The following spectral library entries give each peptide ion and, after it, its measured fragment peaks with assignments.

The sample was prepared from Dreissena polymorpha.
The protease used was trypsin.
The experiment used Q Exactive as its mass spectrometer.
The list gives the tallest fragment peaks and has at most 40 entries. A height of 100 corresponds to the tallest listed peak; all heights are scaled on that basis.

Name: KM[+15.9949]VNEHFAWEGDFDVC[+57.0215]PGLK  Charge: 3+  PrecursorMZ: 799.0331
169.097 [15]
175.119 [36]
187.144 [30]
197.129 [13]
215.139 [13]
221.128 [16]
240.098 [17]
364.182 [24]
378.179 [48] <b6++>
414.271 [100] <y4+>
437.717 [13]
451.267 [14]
451.712 [25] <b7++>
487.231 [32] <b8++>
550.335 [13]
570.287 [17]
574.303 [35] <y5+>
618.287 [16] <b5+>
673.376 [24] <y6+>
684.414 [14]
691.353 [17] <b6-CH4SO+>
713.396 [22]
755.349 [32] <b6+>
788.395 [15] <y7+>
842.443 [35]
891.488 [37]
909.461 [16] <b8-CH4SO+>
935.466 [21] <y8+>
971.488 [38]
973.481 [20]
1016.452 [21]
1042.519 [29]
1077.570 [33]
1078.554 [15]
1090.533 [23]
1107.513 [52] <y10+>
1139.574 [89]
1178.615 [49]
1236.559 [24] <y11+>
1254.600 [16]
Certainty: confident

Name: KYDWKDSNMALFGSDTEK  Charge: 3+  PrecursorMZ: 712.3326
147.113 [23] <y1+>
157.134 [11]
159.092 [17] <immonium W>
175.119 [20]
181.097 [9]
185.165 [9]
186.124 [10]
201.123 [10]
202.083 [12] <int. SN>
240.134 [10]
247.144 [9]
258.145 [18] <y2-H2O+>
276.156 [12] <y2+>
284.124 [10]
377.203 [23] <y3+>
407.196 [14] <b3+>
430.230 [48]
492.230 [14] <y4+>
546.758 [22]
579.263 [15] <y5+>
593.268 [12] <b4+>
636.284 [68] <y6+>
732.382 [9]
765.347 [11] <y7-H2O+>
783.351 [100] <y7+>
785.918 [8]
799.335 [12]
818.376 [9]
848.964 [15]
870.470 [10]
896.436 [57] <y8+>
900.381 [11]
910.457 [9]
923.427 [9] <b7+>
928.375 [39]
967.471 [37] <y9+>
1098.526 [10]
1239.557 [10] <b10+>
1362.720 [9]
1391.720 [9]
Certainty: confident

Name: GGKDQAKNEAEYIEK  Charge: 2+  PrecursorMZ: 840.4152
129.102 [100] <y1-H2O+>
136.075 [17] <immonium Y>
147.112 [14] <y1+>
240.134 [12]
242.771 [11]
244.094 [14] <int. DQ>
258.145 [53] <y2-H2O+>
276.155 [56] <y2+>
291.445 [11]
358.171 [21] <b4+>
389.238 [17] <y3+>
552.296 [38] <y4+>
557.270 [17] <b6+>
646.298 [14] <b12++>
683.679 [12]
685.359 [16] <b7+>
831.401 [23] <precursor-H2O++>
995.463 [40] <y8+>
1123.577 [13]
1128.517 [15] <b11+>
1194.599 [13] <y10+>
1291.595 [35] <b12+>
1404.668 [39] <b13+>
1405.698 [18]
Certainty: confident